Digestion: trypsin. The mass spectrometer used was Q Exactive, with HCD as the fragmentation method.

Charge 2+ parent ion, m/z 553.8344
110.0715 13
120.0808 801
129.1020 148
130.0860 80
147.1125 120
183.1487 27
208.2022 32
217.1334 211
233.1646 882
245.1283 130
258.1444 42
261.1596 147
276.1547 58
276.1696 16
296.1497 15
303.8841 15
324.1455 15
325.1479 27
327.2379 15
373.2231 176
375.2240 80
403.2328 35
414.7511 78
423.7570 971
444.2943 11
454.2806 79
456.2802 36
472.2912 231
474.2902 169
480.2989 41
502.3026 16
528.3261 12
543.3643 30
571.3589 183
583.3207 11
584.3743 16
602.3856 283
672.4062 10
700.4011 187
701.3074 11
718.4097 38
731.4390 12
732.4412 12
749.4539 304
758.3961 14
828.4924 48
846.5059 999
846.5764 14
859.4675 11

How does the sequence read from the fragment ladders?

Converting the precursor at m/z 553.8344 (2+) to neutral mass gives 1105.654 Da.

The y series is read from the C-terminus and starts from water plus a proton (19.018):
y1 147.1125: +128.0947 = K
y2 276.1547: +129.0422 = E
y3 375.2240: +99.0693 = V
y4 474.2902: +99.0662 = V
y5 602.3856: +128.0954 = K
y6 749.4539: +147.0683 = F
y7 846.5059: +97.0520 = P
Step from the last y ion to MH+: 260.16 = a gap that fits F + L/I (order open)

b ladder, read from the N-terminal end, beginning with a proton (1.007):
b2 261.1596: +260.1523 = a gap that fits F + L/I (order open)
b ion 732.4412: +471.2816 = an unresolved gap
(MH+ - H2O) less the final b ion: 356.21 = an unresolved gap

Putting the steps together: [260.1523]PFKVVEK. This is not a full sequence.

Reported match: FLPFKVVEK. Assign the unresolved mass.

260.1523: FL, 260.152 by calculation
Whole peptide: calculated 1105.654 Da, measured 1105.654.

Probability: 0.99
Matched peaks:
120.0808 immonium F
129.1020 y1-H2O+
130.0860 y1-NH3+
147.1125 y1+
217.1334 int PF-CO
233.1646 a2+
245.1283 int PF
258.1444 y2-H2O+
261.1596 b2+
276.1547 y2+
276.1696 int FK
327.2379 int KVV
373.2231 int PFK
375.2240 y3+
414.7511 y7-H2O++
423.7570 y7++
456.2802 y4-H2O+
472.2912 int PFKV
474.2902 y4+
480.2989 y8++
571.3589 int PFKVV
584.3743 y5-H2O+
602.3856 y5+
700.4011 int PFKVVE
731.4390 y6-H2O+
732.4412 b6+
749.4539 y6+
828.4924 y7-H2O+
846.5059 y7+